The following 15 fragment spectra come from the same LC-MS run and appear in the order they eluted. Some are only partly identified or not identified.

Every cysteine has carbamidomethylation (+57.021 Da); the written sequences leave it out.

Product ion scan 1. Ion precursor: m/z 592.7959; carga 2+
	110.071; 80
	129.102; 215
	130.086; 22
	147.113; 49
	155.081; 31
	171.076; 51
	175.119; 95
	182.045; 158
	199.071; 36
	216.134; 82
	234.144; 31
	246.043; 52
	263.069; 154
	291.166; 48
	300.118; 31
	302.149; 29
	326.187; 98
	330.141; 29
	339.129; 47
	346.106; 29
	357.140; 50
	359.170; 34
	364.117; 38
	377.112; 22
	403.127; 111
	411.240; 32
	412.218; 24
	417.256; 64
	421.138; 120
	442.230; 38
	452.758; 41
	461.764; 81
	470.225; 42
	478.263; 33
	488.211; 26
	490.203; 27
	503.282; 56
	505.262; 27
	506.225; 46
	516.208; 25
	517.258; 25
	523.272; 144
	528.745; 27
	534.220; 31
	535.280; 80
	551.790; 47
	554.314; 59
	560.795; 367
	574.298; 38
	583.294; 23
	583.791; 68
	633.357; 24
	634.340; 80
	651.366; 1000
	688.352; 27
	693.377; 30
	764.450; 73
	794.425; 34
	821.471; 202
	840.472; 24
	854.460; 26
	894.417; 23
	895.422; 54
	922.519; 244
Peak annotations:
ion	m/z
y5	651.366
precursor-CH4SO^2+	560.795
y8	922.519
y1-H2O	129.102
y7	821.471
b2	263.069
b4	421.138
b4-H2O	403.127
y5^2+	326.187
y8^2+	461.764
immonium H	110.071
y9^2+	535.280
y5-NH3	634.340
y6	764.450
precursor-H2O^2+	583.791
y3	417.256
y4	554.314
y9-CH4SO^2+	503.282
b4-CH4SO	357.140
y1	147.113
a5	506.225
b5-CH4SO	470.225
y8-H2O^2+	452.758
b3	364.117
b2-CH4SO	199.071
y7^2+	411.240
b3-CH4SO	300.118
b5	534.220
b3-H2O	346.106
PHNR internal	505.262
b5-H2O	516.208
y1-NH3	130.086
Interpretation: DM[Oxidation]TGLPHNRK, probability 0.99
From protein: Arf-GAP domain and FG repeat-containing protein 1 (AGFG1, P52594)

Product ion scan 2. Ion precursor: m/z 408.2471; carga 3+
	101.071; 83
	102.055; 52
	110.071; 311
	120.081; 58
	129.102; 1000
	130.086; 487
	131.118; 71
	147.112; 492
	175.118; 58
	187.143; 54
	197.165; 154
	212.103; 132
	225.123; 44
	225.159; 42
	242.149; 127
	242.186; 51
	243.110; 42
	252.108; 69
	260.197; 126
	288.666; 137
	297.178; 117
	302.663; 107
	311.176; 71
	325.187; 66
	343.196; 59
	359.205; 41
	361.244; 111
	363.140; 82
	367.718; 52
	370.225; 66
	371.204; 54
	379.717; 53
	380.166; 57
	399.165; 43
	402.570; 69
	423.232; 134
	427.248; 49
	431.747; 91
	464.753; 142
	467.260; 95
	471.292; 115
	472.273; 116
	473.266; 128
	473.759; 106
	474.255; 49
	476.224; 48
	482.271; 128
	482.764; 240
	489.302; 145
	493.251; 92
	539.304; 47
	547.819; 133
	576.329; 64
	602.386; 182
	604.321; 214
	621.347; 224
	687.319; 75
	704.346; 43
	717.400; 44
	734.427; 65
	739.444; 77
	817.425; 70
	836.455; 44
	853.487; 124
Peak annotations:
ion	m/z
y1-H2O	129.102
y1	147.112
y1-NH3	130.086
immonium H	110.071
y8-NH3^2+	482.764
b5	621.347
b5-NH3	604.321
y5	602.386
y4	489.302
b7-NH3^2+	423.232
y9^2+	547.819
b8^2+	482.271
b8-H2O^2+	473.266
IQ internal	242.149
y2	260.197
y7	853.487
y4-NH3	472.273
y4-H2O	471.292
y3	361.244
b5-NH3^2+	302.663
b8-NH3^2+	473.759
b4-NH3	467.260
IQNH internal	493.251
b7^2+	431.747
immonium Q	101.071
y6	739.444
b5^2+	311.176
precursor-NH3^3+	402.570
NH internal	252.108
y6^2+	370.225
IQT-H2O internal	325.187
b6	734.427
IQT internal	343.196
QNH internal	380.166
b6^2+	367.718
b2	242.186
y7^2+	427.248
y9-NH3^2+	539.304
b6-NH3	717.400
y7-NH3	836.455
b2-NH3	225.159
QN internal	243.110
b6-NH3^2+	359.205
Interpretation: KIQNHIQTLK, probability 0.99
From protein: Dystrophin (DMD, P11532)

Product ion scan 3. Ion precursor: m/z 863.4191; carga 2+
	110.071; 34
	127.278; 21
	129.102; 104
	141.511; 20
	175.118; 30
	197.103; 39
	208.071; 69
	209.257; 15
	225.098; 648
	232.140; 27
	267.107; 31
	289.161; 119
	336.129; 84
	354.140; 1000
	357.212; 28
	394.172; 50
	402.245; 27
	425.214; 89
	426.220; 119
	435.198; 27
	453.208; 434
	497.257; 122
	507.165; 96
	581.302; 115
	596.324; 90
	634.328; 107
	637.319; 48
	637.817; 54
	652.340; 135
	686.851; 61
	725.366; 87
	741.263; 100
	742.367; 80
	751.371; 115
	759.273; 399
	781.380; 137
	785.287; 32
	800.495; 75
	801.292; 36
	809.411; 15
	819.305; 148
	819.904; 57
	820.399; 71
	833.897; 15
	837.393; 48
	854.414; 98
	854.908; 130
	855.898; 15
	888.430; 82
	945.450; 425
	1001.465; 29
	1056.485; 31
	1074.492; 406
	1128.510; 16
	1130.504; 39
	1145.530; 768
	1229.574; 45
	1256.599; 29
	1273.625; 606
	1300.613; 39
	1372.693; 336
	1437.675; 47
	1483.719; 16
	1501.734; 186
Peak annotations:
ion	m/z
b3	354.140
y11	1145.530
b2	225.098
y12	1273.625
b4	453.208
y9	945.450
y10	1074.492
y13	1372.693
y14	1501.734
b7	781.380
b6	652.340
precursor-NH3^2+	854.908
y5	497.257
y3	289.161
y4	426.220
b5	581.302
y14^2+	751.371
b6-H2O	634.328
precursor-H2O^2+	854.414
y6	596.324
a4	425.214
y7	725.366
b3-H2O	336.129
y8	888.430
y14-H2O^2+	742.367
b8-H2O	820.399
y13^2+	686.851
y15^2+	819.904
y12^2+ 13C	637.817
y12^2+	637.319
b13	1437.675
b11	1229.574
b10	1130.504
a2	197.103
b12	1300.613
immonium H	110.071
y10-H2O	1056.485
HE internal	267.107
y1	175.118
b9	1001.465
y12-NH3	1256.599
EVK internal	357.212
b4-H2O	435.198
y2	232.140
y14-H2O	1483.719
y11-NH3	1128.510
Interpretation: SHEVKAEGYEVAHGGR, probability 0.99
From protein: Serine/threonine-protein phosphatase 5 (PPP5C, P53041)

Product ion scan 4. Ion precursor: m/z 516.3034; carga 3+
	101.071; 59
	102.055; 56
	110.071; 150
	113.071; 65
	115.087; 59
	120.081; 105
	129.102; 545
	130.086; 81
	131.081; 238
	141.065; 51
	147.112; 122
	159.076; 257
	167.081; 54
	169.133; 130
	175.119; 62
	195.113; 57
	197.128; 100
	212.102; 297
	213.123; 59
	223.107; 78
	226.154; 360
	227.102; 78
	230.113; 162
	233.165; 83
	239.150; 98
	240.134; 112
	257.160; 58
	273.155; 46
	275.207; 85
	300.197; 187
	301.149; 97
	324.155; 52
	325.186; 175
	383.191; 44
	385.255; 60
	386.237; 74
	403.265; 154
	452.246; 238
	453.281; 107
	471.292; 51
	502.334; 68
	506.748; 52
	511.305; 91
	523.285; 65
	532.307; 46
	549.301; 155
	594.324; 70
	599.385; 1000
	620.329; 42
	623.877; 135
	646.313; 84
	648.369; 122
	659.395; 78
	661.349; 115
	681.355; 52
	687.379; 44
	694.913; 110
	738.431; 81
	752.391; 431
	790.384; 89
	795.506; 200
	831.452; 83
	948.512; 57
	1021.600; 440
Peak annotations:
ion	m/z
y5	599.385
y1-H2O	129.102
y9	1021.600
b8	752.391
PK internal	226.154
b3-H2O	212.102
b2	159.076
PKPE internal	452.246
a2	131.081
y7	795.506
y5^2+	300.197
PVQ internal	325.186
b3	230.113
PKPEP internal	549.301
y3	403.265
y11^2+	623.877
PV-CO internal	169.133
PKPEPV internal	648.369
y1	147.112
AAP internal	240.134
y13^2+	694.913
PVQK internal	453.281
PV internal	197.128
b4	301.149
y9^2+	511.305
y2	275.207
y1-NH3	130.086
y14^2+	738.431
PE internal	227.102
y12^2+	659.395
y3-NH3	386.237
y4	502.334
b11^2+	523.285
y3-H2O	385.255
immonium Q	101.071
QK internal	257.160
b10	948.512
immonium E	102.055
PEP internal	324.155
b2-H2O	141.065
a4	273.155
Interpretation: ASAAPKPEPVPVQKK, probability 0.99
From protein: Isoform 3 of PDZ and LIM domain protein 5 (PDLIM5, Q96HC4-3)

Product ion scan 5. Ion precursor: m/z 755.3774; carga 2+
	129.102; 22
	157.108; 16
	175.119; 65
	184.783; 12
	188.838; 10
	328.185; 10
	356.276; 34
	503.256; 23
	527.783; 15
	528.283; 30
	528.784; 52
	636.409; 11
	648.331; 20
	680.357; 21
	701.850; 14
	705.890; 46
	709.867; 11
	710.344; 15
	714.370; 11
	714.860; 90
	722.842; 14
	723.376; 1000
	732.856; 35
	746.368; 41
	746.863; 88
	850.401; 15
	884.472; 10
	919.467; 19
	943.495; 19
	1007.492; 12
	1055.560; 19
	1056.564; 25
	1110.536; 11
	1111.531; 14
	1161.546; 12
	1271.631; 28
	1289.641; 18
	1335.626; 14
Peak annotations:
ion	m/z
precursor-CH4SO^2+	723.376
precursor-NH3^2+	746.863
y1	175.119
precursor-H2O^2+	746.368
a3	356.276
b11-CH4SO	1271.631
y4	503.256
b8-CH4SO	943.495
y11-CH4SO	1289.641
y1-H2O	157.108
y7	850.401
b11	1335.626
y10-CH4SO	1161.546
b8	1007.492
Interpretation: RKVM[Oxidation]EAFEQAER, probability 0.90
From protein: 2-oxoisovalerate dehydrogenase subunit alpha, mitochondrial (BCKDHA, P12694)

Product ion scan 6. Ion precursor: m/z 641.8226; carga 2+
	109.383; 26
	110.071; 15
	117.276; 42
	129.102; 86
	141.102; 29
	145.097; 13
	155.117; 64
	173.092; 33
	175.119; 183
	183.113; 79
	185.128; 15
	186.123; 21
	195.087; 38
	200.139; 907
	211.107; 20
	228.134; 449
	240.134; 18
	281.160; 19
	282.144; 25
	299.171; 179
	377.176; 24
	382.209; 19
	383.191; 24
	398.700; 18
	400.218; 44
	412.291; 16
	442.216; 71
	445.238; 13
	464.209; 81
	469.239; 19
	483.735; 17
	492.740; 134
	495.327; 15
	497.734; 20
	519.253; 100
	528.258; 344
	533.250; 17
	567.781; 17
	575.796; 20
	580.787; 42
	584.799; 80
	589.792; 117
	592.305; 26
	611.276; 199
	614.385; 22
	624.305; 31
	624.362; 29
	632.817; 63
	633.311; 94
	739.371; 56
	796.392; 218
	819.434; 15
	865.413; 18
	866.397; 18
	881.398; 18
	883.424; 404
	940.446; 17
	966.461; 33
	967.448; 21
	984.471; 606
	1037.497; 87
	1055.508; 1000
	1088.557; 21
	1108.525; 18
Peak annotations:
ion	m/z
y10	1055.508
a2	200.139
y9	984.471
b2	228.134
y8	883.424
y10^2+	528.258
y7	796.392
y5	611.276
y1	175.119
b3	299.171
y9^2+	492.740
y10-H2O^2+	519.253
precursor-NH3^2+	633.311
y10-H2O	1037.497
y4	464.209
y11^2+	584.799
y8^2+	442.216
precursor-H2O^2+	632.817
y6	739.371
b4	400.218
AT internal	173.092
y9-H2O	966.461
b3-NH3	282.144
b4-NH3	383.191
y3	377.176
y9-NH3	967.448
GK internal	186.123
y11-H2O^2+	575.796
b2-NH3	211.107
b4-H2O	382.209
b5-H2O	469.239
b3-H2O	281.160
y8-NH3	866.397
b11	1108.525
y8-H2O	865.413
y7^2+	398.700
y9-H2O^2+	483.735
b8	819.434
IA internal	185.128
AT-CO internal	145.097
Interpretation: NIATSGKFSSDR, probability 0.99

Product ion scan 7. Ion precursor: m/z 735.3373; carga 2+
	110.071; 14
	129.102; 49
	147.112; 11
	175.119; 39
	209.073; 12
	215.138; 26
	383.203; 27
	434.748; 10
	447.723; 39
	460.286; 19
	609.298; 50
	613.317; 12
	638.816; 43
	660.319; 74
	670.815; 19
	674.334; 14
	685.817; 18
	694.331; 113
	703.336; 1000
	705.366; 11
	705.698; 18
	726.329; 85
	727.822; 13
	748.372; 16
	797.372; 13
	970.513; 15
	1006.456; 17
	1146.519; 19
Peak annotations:
ion	m/z
precursor-CH4SO^2+	703.336
precursor-H2O^2+	726.329
y5	609.298
y11-CH4SO^2+	638.816
y7^2+	447.723
y1	175.119
y6^2+	383.203
a2	215.138
y11^2+	670.815
y8-NH3	1006.456
y6-NH3	748.372
b7-CH4SO	797.372
Interpretation: ELGM[Oxidation]EERPYSSR, probability 0.90
From protein: ADP-ribosylhydrolase ARH3 (ADPRS, Q9NX46)

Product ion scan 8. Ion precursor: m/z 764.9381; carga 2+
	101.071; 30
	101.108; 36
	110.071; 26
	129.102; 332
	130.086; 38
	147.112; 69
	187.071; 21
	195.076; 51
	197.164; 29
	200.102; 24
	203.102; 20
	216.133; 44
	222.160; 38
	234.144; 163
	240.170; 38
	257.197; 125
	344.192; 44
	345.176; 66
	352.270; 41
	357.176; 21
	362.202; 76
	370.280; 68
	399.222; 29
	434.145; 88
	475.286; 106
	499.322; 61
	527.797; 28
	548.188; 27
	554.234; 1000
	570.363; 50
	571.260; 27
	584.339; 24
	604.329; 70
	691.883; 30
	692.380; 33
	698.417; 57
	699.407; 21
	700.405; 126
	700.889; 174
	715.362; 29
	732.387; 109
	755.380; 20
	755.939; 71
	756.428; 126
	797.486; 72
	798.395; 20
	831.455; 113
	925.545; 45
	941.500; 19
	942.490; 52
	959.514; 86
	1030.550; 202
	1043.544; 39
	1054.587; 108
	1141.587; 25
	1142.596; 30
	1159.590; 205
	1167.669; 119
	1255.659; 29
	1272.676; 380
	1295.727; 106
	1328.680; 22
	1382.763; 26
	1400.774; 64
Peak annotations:
ion	m/z
y11	1272.676
y1-H2O	129.102
y10	1159.590
y9	1030.550
y12^2+	700.889
y2	234.144
precursor-NH3^2+	756.428
b2	257.197
b10	1167.669
y7	831.455
y6	732.387
b9	1054.587
b11	1295.727
y4	475.286
y8	959.514
y3	362.202
b7	797.486
y5	604.329
y1	147.112
b3	370.280
y3-NH3	345.176
y12	1400.774
b4	499.322
b6	698.417
y8-NH3	942.490
b5	570.363
b8	925.545
y3-H2O	344.192
y2-H2O	216.133
b3-H2O	352.270
y1-NH3	130.086
b2-NH3	240.170
a1	101.108
y12-NH3^2+	692.380
y10-H2O 13C	1142.596
b12^2+	691.883
immonium Q	101.071
y6-NH3	715.362
y11-NH3	1255.659
b9^2+	527.797
b12	1382.763
y10-H2O	1141.587
b10^2+	584.339
AQ internal	200.102
VQE internal	357.176
y8-H2O	941.500
Interpretation: KKLEAQVQELQSK, probability 0.99
From protein: Myosin-11 (MYH11, P35749)

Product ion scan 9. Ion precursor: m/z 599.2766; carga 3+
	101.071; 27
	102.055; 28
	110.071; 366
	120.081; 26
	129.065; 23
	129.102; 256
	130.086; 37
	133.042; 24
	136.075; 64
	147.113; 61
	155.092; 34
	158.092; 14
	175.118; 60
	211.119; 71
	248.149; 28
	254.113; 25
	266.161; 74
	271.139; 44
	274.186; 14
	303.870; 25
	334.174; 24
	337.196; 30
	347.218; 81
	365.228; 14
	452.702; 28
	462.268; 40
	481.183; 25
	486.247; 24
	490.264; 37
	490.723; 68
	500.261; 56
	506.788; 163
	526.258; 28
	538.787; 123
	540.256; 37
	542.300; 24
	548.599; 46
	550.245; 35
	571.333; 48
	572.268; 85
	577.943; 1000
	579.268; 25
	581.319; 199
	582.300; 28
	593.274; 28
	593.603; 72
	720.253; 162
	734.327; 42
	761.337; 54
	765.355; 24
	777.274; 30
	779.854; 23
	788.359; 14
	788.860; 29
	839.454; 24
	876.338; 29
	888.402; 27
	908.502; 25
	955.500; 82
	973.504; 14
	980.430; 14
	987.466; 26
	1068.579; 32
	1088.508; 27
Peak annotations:
ion	m/z
precursor-CH4SO^3+	577.943
y9-CH4SO^2+	506.788
b5	720.253
y9^2+	538.787
precursor-NH3^3+	593.603
y1	175.118
y4	550.245
b6	777.274
b7	876.338
precursor-H2O^3+	593.274
immonium Q	101.071
y4-CH4SO	486.247
immonium C(cam)	133.042
y1-NH3	158.092
Interpretation: RCCQDGVTRLPM[Oxidation]MR, probability 0.50 / RCCQDGVTRLPMM[Oxidation]R, probability 0.40
The fragments leave the site open.

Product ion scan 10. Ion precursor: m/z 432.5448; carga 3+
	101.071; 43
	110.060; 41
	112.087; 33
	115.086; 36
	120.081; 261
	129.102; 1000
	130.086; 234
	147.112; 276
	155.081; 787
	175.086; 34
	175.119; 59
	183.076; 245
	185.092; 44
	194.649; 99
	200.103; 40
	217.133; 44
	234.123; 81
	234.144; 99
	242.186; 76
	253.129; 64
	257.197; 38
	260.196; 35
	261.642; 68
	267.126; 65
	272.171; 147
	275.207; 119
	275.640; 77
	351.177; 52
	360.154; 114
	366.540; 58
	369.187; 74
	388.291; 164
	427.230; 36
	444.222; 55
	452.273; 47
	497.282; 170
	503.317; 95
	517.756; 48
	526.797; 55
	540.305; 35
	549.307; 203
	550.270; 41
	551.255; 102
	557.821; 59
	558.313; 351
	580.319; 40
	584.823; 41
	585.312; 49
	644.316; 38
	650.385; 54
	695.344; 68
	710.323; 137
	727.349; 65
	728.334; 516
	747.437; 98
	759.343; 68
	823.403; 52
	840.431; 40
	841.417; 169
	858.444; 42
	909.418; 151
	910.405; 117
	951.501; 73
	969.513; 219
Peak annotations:
ion	m/z
immonium F	120.081
y4	497.282
y2	272.171
a2	234.123
y6	759.343
y6-CH4SO	695.344
y1	175.119
y7^2+	444.222
y8^2+	517.756
immonium Q	101.071
y5-CH4SO	580.319
y5	644.316
immonium R-NH3	112.087
Interpretation: NFFKDM[Oxidation]PQPR, probability 0.90
From protein: Enoyl-[acyl-carrier-protein] reductase, mitochondrial (MECR, Q9BV79)

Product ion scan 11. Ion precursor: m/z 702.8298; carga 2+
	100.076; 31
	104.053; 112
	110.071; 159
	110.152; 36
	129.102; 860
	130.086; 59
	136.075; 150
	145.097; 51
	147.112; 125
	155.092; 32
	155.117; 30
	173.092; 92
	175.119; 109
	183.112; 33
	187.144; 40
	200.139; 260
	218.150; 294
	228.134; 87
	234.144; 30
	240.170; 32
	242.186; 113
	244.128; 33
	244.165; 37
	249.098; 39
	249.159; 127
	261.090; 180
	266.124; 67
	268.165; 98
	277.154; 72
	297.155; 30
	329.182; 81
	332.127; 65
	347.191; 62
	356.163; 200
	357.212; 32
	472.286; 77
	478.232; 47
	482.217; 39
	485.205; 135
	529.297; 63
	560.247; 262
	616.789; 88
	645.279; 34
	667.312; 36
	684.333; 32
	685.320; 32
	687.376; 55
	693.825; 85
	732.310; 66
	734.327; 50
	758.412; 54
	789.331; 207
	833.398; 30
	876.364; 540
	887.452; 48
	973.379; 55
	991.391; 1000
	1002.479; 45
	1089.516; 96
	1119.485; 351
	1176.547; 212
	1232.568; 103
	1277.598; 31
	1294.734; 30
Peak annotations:
ion	m/z
y8	991.391
y7	876.364
y9	1119.485
y9^2+	560.247
y6	789.331
immonium Y	136.075
LK internal	242.186
y1	175.119
y10	1232.568
b3-H2O	268.165
b2	173.092
y10^2+	616.789
precursor-H2O^2+	693.825
y5	732.310
b5	529.297
y8-H2O	973.379
a2	145.097
y3	482.217
y11^2+	667.312
y4	645.279
KD internal	244.128
LKD internal	357.212
Interpretation: ATLKDSGSYFCR, probability 0.99

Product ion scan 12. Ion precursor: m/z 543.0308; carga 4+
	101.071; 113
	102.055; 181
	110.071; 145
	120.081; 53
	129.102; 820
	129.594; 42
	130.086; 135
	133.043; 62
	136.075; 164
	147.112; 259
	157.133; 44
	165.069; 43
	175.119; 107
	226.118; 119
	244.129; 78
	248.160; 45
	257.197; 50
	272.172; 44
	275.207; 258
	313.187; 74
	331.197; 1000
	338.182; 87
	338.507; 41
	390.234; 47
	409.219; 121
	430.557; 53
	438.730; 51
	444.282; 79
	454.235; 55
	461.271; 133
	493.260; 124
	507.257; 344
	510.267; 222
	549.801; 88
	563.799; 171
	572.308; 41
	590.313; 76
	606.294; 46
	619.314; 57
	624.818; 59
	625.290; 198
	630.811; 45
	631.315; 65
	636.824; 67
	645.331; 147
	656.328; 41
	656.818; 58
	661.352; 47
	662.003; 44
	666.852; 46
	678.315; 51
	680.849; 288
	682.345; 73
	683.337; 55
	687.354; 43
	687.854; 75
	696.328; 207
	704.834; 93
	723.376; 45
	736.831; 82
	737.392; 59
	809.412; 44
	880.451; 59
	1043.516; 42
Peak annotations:
ion	m/z
b8^2+	507.257
b11^2+	680.849
y4	510.267
y6	696.328
y5	625.290
immonium E	102.055
b9^2+	563.799
immonium Y	136.075
b10^2+	645.331
immonium H	110.071
y3	409.219
y1	175.119
y2	338.182
b5	682.345
b10-NH3^2+	636.824
y8	880.451
b12^2+	737.392
b11^3+	454.235
b10^3+	430.557
b7^2+	438.730
y6-H2O	678.315
y7	809.412
y9	1043.516
b8^3+	338.507
Interpretation: KRHEMPPHIYAIADTAYR, probability 0.99
From protein: Myosin-11 (MYH11, P35749)

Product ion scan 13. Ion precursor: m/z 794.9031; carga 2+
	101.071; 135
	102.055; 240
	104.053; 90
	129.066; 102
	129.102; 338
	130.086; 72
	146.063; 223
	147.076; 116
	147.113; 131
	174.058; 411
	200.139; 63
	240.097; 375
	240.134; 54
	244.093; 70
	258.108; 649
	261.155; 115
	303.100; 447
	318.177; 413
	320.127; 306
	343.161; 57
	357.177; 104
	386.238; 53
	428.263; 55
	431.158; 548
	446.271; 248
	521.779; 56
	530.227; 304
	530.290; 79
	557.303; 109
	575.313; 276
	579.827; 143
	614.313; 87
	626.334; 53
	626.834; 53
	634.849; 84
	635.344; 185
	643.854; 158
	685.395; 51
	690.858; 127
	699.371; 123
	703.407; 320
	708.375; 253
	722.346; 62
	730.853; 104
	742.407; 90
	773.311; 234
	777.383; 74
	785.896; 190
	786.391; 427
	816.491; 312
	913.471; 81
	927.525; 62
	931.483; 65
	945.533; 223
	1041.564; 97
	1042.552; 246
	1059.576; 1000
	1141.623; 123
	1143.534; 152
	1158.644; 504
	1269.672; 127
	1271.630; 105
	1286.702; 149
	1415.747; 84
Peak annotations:
ion	m/z
y9	1059.576
EQ internal	258.108
b3	431.158
y10	1158.644
b2	303.100
precursor-NH3^2+	786.391
y3	318.177
b1	174.058
EQ-H2O internal	240.097
y1-H2O	129.102
y6	703.407
y7	816.491
b4	530.227
y5	575.313
y12^2+	708.375
y4	446.271
y9-NH3	1042.552
immonium E	102.055
b6	773.311
y8	945.533
a1	146.063
precursor-H2O^2+	785.896
y11-NH3^2+	635.344
y11^2+	643.854
b9	1143.534
y11	1286.702
y10^2+	579.827
immonium Q	101.071
y1	147.113
y11-NH3	1269.672
y10-NH3	1141.623
y12-H2O^2+	699.371
y2	261.155
y5-H2O	557.303
b10	1271.630
EQV internal	357.177
y9-H2O	1041.564
immonium M	104.053
y11-H2O^2+	634.849
y12	1415.747
y9^2+	530.290
y1-NH3	130.086
NE internal	244.093
y8-H2O	927.525
VNE internal	343.161
y9-NH3^2+	521.779
y4-H2O	428.263
KEK internal	386.238
y6-H2O	685.395
Interpretation: [Acetyl]-MEQVNELKEKGNK, probability 0.99
From protein: Stress-induced-phosphoprotein 1 (STIP1, P31948)

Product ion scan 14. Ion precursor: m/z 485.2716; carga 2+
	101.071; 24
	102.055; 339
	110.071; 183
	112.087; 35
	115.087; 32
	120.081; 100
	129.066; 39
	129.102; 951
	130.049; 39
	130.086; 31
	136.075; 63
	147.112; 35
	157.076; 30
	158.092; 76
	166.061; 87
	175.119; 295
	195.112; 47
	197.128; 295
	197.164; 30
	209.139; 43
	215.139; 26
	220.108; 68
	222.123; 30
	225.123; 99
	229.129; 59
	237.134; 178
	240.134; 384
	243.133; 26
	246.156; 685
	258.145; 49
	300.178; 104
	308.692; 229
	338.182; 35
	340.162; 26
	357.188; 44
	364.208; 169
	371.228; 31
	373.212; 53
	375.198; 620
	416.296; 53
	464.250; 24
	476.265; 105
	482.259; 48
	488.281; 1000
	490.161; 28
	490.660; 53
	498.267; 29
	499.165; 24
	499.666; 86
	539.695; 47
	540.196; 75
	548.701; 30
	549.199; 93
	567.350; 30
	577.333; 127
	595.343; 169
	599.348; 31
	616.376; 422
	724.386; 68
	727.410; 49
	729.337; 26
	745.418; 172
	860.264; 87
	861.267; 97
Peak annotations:
ion	m/z
y4	488.281
y2	246.156
y3	375.198
b2	240.134
immonium E	102.055
y1	175.119
b5	595.343
b5-H2O	577.333
precursor-H2O^2+	476.265
IE-H2O internal	225.123
y1-NH3	158.092
b6	724.386
y2-NH3	229.129
b4	482.259
y3-H2O	357.188
immonium R-NH3	112.087
KIE internal	371.228
b2-H2O	222.123
a5	567.350
IE internal	243.133
IE-CO internal	215.139
b4-H2O	464.250
immonium Q	101.071
Interpretation: [Gln->pyro-Glu]-QKIELEAR, probability 0.98
From protein: Isoform 3 of Dystonin (DST, Q03001-3)

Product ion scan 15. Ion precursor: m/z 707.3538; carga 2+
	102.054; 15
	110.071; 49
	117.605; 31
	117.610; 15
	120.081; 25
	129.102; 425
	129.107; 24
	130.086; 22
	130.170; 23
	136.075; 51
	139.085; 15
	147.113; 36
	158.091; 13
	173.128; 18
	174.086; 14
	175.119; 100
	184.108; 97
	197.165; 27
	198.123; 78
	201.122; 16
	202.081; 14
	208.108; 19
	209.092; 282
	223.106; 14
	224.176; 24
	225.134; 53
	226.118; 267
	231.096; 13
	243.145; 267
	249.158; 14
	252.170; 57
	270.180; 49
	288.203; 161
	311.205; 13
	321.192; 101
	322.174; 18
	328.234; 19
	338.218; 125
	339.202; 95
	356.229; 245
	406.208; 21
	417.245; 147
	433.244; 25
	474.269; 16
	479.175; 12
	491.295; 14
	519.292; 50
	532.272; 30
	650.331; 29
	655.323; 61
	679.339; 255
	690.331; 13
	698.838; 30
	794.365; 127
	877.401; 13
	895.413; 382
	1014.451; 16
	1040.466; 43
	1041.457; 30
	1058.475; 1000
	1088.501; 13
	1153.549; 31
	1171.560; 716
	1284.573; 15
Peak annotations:
ion	m/z
y8	1058.475
y9	1171.560
y7	895.413
b2-NH3	226.118
b2	243.145
y5	679.339
b3	356.229
y2	288.203
y3	417.245
y6	794.365
b3-H2O	338.218
y1	175.119
b3-NH3	339.202
b2-H2O	225.134
immonium Y	136.075
b4	519.292
y8-H2O	1040.466
y9-H2O	1153.549
y8-NH3	1041.457
y4	532.272
precursor-NH3^2+	698.838
y10^2+	650.331
immonium F	120.081
a3	328.234
immonium E	102.054
a4	491.295
y1-NH3	158.091
y7-H2O	877.401
TDFD internal	479.175
Interpretation: NKLYTDFDEIR, probability 0.99
From protein: Dynamin-1-like protein (DNM1L, O00429)

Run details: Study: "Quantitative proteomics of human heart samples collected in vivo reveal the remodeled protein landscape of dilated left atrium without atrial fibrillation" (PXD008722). The sample is from Homo sapiens. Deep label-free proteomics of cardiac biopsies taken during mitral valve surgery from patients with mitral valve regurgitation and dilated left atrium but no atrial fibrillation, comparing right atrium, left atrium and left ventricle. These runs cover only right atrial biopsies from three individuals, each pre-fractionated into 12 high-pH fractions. Experimental condition: material: right atrium biopsy; clinical group: mitral valve regurgitation; fraction: 3. The digestion used trypsin. Instrument: Q Exactive, HCD.